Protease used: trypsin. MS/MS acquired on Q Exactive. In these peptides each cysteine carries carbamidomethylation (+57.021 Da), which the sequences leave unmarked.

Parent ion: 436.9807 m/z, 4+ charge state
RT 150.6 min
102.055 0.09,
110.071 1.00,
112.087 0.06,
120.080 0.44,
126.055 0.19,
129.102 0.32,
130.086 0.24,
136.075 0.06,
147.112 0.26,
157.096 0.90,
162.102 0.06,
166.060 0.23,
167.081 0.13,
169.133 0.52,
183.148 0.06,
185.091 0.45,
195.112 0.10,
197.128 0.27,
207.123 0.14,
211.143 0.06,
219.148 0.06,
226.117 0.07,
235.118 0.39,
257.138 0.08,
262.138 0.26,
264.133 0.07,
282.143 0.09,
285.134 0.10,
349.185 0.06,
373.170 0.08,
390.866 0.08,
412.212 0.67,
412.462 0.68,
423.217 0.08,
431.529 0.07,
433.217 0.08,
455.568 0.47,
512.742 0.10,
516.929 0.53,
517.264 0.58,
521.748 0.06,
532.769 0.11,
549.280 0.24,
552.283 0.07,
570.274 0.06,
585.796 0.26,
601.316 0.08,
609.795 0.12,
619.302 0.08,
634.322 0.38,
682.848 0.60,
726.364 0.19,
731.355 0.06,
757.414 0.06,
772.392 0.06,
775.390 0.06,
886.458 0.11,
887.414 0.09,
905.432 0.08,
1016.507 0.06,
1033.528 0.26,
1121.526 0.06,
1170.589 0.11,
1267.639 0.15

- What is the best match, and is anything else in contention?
  VPPSPPHFERPLEDK (confidence 99%)

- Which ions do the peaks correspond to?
  147.112 is y_1, 262.138 is y_2, 601.316 is y_5, 757.414 is y_6, 886.458 is y_7, 1033.528 is y_8, 517.264 is y_8^2, 1170.589 is y_9, 585.796 is y_9^2, 390.866 is y_9^3, 1267.639 is y_10, 634.322 is y_10^2, 423.217 is y_10^3, 682.848 is y_11^2, 455.568 is y_11^3, 726.364 is y_12^2, 516.929 is y_13^3, 549.280 is y_14^3, 412.212 is y_14^4, 197.128 is b_2, 129.102 is y_1-18, 130.086 is y_1-17, 373.170 is y_3-18, 1016.507 is y_8-17, 169.133 is a_2, 157.096 is int(PS-28), 167.081 is int(PS-18), 183.148 is int(PL-28), 185.091 is int(PS), 195.112 is int(PP), 207.123 is int(PH-28), 211.143 is int(PL), 235.118 is int(PH), 257.138 is int(HF-28), 264.133 is int(PPS-18), 282.143 is int(PPS), 285.134 is int(HF), 433.217 is int(FER), 570.274 is int(HFER), 102.055 is imm. E, 110.071 is imm. H, 112.087 is imm. R-17, 120.080 is imm. F, 412.462 is y_14^4 isotope